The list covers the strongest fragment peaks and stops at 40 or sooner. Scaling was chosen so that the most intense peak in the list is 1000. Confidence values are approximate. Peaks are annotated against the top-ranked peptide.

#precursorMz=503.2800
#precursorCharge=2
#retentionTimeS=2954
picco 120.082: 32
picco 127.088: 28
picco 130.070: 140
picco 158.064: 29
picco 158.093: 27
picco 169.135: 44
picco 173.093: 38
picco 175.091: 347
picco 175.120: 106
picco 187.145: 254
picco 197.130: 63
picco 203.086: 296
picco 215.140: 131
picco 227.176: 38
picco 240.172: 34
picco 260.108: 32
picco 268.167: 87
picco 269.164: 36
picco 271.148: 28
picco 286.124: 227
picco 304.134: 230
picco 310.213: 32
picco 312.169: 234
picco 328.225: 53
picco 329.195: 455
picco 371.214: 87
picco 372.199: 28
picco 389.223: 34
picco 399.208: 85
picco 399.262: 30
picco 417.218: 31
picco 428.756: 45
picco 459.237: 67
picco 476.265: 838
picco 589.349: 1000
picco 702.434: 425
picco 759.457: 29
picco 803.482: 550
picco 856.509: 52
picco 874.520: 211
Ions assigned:
* 120.082 = F immonium
* 158.093 = y1-NH3
* 173.093 = internal-AT
* 175.091 = a2
* 175.120 = y1
* 187.145 = internal-TL-CO
* 197.130 = internal-TL-H2O
* 203.086 = b2
* 215.140 = internal-TL
* 227.176 = internal-LL
* 286.124 = b3-H2O
* 304.134 = b3
* 310.213 = internal-TLL-H2O
* 312.169 = y3-NH3
* 328.225 = internal-TLL
* 329.195 = y3
* 389.223 = a4
* 399.208 = b4-H2O
* 399.262 = internal-ATLL
* 417.218 = b4
* 428.756 = y8-H2O 2+
* 459.237 = y4-NH3
* 476.265 = y4
* 589.349 = y5
* 702.434 = y6
* 803.482 = y7
* 856.509 = y8-H2O
* 874.520 = y8
Putative peptide: MATLLFPGR
Confidence in the match: fairly confident
PTMs: none | Theoretical neutral mass: 1004.5477 Da | Precursor error: -2.3 ppm | Matched intensity: 91% | Bond coverage: 7 of 8 | Protein match: Methylthioribulose-1-phosphate dehydratase (APIP, Q96GX9) | Organism: Homo sapiens | Order not shown by the fragments: P7-G8

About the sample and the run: Organism(s): Homo sapiens. MS/MS fragmentation: HCD.